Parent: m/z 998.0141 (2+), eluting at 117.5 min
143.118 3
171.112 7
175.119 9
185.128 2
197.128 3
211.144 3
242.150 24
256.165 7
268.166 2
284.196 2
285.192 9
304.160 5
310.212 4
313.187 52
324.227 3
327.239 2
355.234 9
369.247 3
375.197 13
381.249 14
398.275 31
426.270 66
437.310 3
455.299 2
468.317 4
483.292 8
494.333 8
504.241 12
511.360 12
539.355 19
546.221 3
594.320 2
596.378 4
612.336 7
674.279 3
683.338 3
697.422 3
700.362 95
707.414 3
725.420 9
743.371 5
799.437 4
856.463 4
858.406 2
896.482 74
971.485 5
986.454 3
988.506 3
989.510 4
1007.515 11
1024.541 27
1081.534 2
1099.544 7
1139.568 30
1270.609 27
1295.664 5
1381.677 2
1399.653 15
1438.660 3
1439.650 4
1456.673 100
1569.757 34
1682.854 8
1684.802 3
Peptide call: GLAALIGEMDQPVPVEAER [confident]
Mods: none; Formula: C86H143N23O29S; Theoretical neutral mass: 1994.0143 Da; Mass error: -0.3 ppm; Cleavages seen: 16 of 18; Precursor neutral mass: 1994.014 Da; Residues whose order the peaks leave open: G1-L2, P14-V15
Fragment ions:
143.118 3 a2
171.112 7 b2
175.119 9 y1
185.128 2 int LA
197.128 3 int PV
211.144 3 n/a
242.150 24 b3
256.165 7 int LAA
268.166 2 n/a
284.196 2 int LIG
285.192 9 a4
304.160 5 y2
310.212 4 n/a
313.187 52 b4
324.227 3 n/a
327.239 2 n/a
355.234 9 int ALIG
369.247 3 int LAAL
375.197 13 y3
381.249 14 n/a
398.275 31 a5
426.270 66 b5
437.310 3 n/a
455.299 2 n/a
468.317 4 n/a
483.292 8 n/a
494.333 8 n/a
504.241 12 y4
511.360 12 a6
539.355 19 b6
546.221 3 n/a
594.320 2 n/a
596.378 4 b7
612.336 7 n/a
674.279 3 n/a
683.338 3 y6-NH3
697.422 3 a8
700.362 95 y6
707.414 3 b8-H2O
725.420 9 b8
743.371 5 n/a
799.437 4 y7
856.463 4 b9
858.406 2 n/a
896.482 74 y8
971.485 5 b10
986.454 3 n/a
988.506 3 n/a
989.510 4 n/a
1007.515 11 y9-NH3
1024.541 27 y9
1081.534 2 b11-H2O
1099.544 7 b11
1139.568 30 y10
1270.609 27 y11
1295.664 5 b13
1381.677 2 n/a
1399.653 15 y12
1438.660 3 y13-H2O
1439.650 4 y13-NH3
1456.673 100 y13
1569.757 34 y14
1682.854 8 y15
1684.802 3 n/a

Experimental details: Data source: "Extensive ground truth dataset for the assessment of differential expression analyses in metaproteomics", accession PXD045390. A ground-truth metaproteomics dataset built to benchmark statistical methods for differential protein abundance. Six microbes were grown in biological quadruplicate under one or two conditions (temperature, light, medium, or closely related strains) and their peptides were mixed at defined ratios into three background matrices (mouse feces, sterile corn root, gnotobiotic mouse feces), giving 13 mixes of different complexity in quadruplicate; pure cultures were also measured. Enzyme: trypsin. Acquisition details: instrument Orbitrap Exploris 480, fragmentation HCD.